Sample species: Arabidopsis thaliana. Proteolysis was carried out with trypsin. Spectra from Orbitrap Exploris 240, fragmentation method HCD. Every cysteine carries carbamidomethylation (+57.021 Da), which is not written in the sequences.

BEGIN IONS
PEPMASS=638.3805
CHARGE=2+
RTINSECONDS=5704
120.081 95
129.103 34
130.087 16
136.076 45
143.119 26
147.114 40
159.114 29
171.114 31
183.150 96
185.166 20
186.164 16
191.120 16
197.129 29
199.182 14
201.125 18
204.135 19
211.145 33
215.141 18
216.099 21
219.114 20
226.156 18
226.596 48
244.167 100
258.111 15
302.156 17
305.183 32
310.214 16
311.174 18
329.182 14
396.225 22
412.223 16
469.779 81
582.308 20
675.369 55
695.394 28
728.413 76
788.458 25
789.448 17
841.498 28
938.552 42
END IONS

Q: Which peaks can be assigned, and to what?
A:
  147.11 y1 +K
  244.17 y2 +P
  728.41 y6
  841.50 y7 +L
  938.55 y8 +P
  469.78 y8^2
  129.10 y1-H2O
  130.09 y1-NH3
  226.16 y2-H2O
  197.13 a2
  310.21 a3
  396.23 internal PLGQ
  582.31 internal PLGQW
  695.39 internal PLGQWL

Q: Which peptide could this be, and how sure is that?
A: [Gln->pyro-Glu]-QIIPLGQWLPK
ID confidence: high